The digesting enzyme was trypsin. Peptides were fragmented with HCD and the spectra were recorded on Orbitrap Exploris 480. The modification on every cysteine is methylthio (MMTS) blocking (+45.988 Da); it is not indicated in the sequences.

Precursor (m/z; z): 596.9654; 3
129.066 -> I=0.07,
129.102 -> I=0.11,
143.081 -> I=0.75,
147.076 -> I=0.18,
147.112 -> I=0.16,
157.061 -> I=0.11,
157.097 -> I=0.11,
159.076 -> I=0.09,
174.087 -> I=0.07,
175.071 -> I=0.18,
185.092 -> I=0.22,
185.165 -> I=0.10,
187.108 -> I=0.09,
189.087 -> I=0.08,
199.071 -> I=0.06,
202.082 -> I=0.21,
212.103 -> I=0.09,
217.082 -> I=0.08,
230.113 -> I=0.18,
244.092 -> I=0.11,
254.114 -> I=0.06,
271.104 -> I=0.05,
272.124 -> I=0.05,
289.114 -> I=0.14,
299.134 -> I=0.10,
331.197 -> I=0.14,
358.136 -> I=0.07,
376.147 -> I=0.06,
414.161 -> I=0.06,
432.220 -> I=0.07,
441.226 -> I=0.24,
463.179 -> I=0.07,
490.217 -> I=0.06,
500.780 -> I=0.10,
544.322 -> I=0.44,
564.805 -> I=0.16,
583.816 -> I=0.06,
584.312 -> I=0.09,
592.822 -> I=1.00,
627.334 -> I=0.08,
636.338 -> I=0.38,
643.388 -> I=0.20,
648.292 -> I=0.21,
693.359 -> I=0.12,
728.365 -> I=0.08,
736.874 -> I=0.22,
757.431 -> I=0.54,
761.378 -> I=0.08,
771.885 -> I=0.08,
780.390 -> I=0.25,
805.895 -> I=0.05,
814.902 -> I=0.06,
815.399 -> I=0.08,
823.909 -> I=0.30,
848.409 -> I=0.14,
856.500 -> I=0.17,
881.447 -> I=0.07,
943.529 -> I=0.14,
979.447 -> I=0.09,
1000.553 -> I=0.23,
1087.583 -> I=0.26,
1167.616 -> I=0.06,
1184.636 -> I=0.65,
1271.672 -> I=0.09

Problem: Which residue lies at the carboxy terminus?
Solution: Residue: lysine (K).

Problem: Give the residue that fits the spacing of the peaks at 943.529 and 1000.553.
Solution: With a residue mass of 57.021, glycine (G) matches the gap of 57.024.

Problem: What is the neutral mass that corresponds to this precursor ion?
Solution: M = (m/z − 1.00728) × 3 = 1787.874 Da.

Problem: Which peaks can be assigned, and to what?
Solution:
ion	m/z
y1	147.112
y3	331.197
y5	544.322
y6	643.388
y7	757.431
y8	856.500
y9	943.529
y10	1000.553
y10^2	500.780
y11	1087.583
y12	1184.636
y12^2	592.822
y13	1271.672
y13^2	636.338
y14^2	693.359
y15^2	736.874
y16^2	780.390
y17^2	823.909
b2	143.081
b3	230.113
y1-H2O	129.102
y3-H2O^2	157.097
y12-NH3	1167.616
y12-H2O^2	583.816
y12-NH3^2	584.312
y13-H2O^2	627.334
y15-NH3^2	728.365
y16-NH3^2	771.885
y17-H2O^2	814.902
y17-NH3^2	815.399
b3-H2O	212.103
b4-H2O	299.134
int(SS-CO)	147.076
int(SS-H2O)	157.061
int(AS)	159.076
int(SN-CO)	174.087
int(SS)	175.071
int(SP)	185.092
int(SV)	187.108
int(SN)	202.082
int(SPS-H2O)	254.114
int(SSN-H2O)	271.104
int(SPS)	272.124
int(SSN)	289.114
int(SSSN)	376.147

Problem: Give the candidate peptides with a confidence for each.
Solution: AASSSNSPSGSVNVGRPSK
Certainty: 99%